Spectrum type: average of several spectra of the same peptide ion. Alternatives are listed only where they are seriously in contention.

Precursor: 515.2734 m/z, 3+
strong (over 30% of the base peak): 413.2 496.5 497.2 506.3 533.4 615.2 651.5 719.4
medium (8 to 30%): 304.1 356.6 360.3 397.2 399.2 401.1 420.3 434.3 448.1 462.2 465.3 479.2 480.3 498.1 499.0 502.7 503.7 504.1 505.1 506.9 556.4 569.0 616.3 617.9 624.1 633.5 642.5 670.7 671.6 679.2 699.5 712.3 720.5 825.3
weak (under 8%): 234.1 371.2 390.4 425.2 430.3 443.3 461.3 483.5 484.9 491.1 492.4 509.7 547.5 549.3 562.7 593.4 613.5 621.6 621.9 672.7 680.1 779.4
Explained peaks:
y4: 420.3
y5 +I: 533.4
y6 +W: 719.4
y6++: 360.3
y8++ +PL: 465.3
b3 +WWG: 430.3
b5 +GQ: 615.2
b6 +P: 712.3
b6++: 356.6
b7 +L: 825.3
b7++: 413.2
b8++ +W: 506.3
b10++ +IT: 613.5
b12++ +AT: 699.5
b8-H2O++: 497.2
b5 iso1: 616.3
y6 iso1: 720.5
Candidates, best first:
  WWGGQPLWITATK - firm
PTMs: none; Bond coverage: 8 of 12; Source protein: Autotaxin (Enpp2, Q64610); Protein's organism: Rattus norvegicus; Order not shown by the fragments: W1-G3, G4-Q5, A11-T12

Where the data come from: The analysed material came from Rattus norvegicus. Acquired with CID fragmentation. Fragment masses are of low resolution, good to about 0.5 m/z.